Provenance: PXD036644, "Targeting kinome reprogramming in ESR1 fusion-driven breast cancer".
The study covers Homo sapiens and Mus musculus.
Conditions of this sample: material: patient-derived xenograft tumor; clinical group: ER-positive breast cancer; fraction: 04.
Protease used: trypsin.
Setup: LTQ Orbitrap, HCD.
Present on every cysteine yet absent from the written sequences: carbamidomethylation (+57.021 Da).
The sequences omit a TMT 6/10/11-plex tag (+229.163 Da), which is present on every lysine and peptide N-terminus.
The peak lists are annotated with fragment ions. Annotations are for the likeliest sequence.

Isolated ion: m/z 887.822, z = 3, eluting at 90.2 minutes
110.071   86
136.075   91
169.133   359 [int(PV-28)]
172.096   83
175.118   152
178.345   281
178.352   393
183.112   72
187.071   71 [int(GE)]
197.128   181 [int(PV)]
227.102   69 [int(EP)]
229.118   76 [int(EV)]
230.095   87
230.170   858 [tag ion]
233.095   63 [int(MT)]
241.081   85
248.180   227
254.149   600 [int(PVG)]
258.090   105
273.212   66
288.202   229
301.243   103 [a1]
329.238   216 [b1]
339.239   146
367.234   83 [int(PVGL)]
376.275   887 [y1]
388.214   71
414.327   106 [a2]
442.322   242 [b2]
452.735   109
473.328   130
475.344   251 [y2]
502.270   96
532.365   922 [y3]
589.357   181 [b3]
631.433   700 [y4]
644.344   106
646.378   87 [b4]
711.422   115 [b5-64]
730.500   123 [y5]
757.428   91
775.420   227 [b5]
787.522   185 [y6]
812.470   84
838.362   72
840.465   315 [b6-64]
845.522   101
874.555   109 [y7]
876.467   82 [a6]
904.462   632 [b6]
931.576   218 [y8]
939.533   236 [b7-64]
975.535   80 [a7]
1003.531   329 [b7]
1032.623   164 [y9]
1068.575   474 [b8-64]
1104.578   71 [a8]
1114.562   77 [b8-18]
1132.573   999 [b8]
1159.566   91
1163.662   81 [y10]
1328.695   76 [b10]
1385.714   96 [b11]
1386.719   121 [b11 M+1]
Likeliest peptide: VIM[Oxidation]GEEVEPVGLMTGSGVVGVK [confident, 99%]
Monoisotopic mass: 2660.4535 Da | Matched intensity: 78% | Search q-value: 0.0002 | Observed mass: 2660.444 Da | Stretches of unproven order: P9-V10